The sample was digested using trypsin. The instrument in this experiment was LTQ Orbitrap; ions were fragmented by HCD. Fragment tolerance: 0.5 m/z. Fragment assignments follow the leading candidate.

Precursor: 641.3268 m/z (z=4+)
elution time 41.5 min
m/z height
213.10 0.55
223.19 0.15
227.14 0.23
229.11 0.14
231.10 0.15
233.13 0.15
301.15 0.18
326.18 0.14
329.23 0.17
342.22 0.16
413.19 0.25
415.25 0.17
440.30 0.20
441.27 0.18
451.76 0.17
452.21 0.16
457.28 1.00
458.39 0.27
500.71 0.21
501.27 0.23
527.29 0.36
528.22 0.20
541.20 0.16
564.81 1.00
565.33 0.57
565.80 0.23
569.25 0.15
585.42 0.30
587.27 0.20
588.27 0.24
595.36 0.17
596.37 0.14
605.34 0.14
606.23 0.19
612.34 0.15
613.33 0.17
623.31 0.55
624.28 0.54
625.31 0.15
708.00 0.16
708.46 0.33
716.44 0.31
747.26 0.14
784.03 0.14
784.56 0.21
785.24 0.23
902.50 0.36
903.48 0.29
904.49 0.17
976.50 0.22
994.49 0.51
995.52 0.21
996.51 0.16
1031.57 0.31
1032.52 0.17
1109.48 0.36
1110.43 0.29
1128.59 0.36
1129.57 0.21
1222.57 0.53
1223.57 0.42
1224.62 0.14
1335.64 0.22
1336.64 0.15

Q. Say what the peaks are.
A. 457.28 y4 | 585.42 y5 | 716.44 y6 | 902.50 y8 | 451.76 y8²⁺ | 1031.57 y9 | 1128.59 y10 | 564.81 y10²⁺ | 415.25 y11³⁺ | 708.46 y17³⁺ | 213.10 b2 | 326.18 b3 | 342.22 y3-H2O | 440.30 y4-NH3 | 613.33 y11-H2O²⁺ | 458.39 y4+i | 1032.52 y9+i | 1129.57 y10+i

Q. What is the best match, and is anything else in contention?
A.
1) VLIDIREYWMDPEGEMKPGRK (very high)

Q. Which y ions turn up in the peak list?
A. y4, y5, y6, y8, y9, y10, y11 and y17.

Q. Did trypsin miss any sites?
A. 2 left uncut: after R6 and R20.